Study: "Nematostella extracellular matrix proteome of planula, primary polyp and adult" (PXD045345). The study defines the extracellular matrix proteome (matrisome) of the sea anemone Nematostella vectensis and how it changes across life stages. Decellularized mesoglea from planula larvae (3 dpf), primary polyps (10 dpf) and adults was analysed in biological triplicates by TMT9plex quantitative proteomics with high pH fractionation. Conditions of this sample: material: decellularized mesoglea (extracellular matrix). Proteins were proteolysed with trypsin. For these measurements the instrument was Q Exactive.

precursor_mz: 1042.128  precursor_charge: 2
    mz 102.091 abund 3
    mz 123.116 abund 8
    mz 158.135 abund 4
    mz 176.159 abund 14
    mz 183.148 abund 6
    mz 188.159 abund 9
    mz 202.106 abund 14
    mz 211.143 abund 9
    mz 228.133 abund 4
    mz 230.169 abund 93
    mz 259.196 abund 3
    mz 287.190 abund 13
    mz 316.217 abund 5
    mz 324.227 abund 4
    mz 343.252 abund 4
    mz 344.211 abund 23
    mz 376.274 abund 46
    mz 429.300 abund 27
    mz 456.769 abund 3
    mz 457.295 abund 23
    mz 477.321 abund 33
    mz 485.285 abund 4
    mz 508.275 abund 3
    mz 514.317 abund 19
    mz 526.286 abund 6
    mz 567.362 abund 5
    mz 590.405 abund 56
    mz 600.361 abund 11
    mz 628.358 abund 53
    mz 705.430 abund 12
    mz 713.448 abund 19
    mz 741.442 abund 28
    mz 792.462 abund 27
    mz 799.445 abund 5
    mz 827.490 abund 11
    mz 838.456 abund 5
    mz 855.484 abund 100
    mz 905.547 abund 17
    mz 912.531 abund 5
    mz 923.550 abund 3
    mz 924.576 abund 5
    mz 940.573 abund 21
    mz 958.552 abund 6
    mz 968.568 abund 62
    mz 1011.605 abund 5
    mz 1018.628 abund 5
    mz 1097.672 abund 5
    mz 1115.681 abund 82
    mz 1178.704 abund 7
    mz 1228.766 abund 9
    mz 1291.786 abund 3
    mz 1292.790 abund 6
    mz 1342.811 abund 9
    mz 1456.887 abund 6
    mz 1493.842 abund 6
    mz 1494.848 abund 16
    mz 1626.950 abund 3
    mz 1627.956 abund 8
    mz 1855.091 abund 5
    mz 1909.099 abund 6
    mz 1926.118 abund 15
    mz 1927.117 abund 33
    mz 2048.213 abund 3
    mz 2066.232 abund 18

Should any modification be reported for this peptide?
Yes. What should be reported: a TMT 6/10/11-plex tag on the N-terminus and a TMT 6/10/11-plex tag on K16.

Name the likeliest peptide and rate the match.
(tmt)-GGIGNINIPILSDLTK(tmt)
How sure: near certain

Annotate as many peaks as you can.
internal IP-CO 183.148
internal IP 211.143
internal NI 228.133
tag ion 230.169
a1 259.196
b1 287.190
a2 316.217
internal IPI 324.227
b2 344.211
y1 376.274
a3 429.300
b3 457.295
y2 477.321
b4 514.317
internal PILSD 526.286
y3 590.405
a5 600.361
b5 628.358
y4 705.430
a6 713.448
b6 741.442
y5 792.462
a7 827.490
b7-NH3 838.456
b7 855.484
y6 905.547
a8 940.573
b8 968.568
y7 1018.628
y8-H2O 1097.672
y8 1115.681
b10 1178.704
y9 1228.766
b11 1291.786
y10 1342.811
b13 1493.842
y13 1626.950

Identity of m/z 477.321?
Peak at m/z 477.321, assigned y2: the last 2 residues (TK), charge 1+.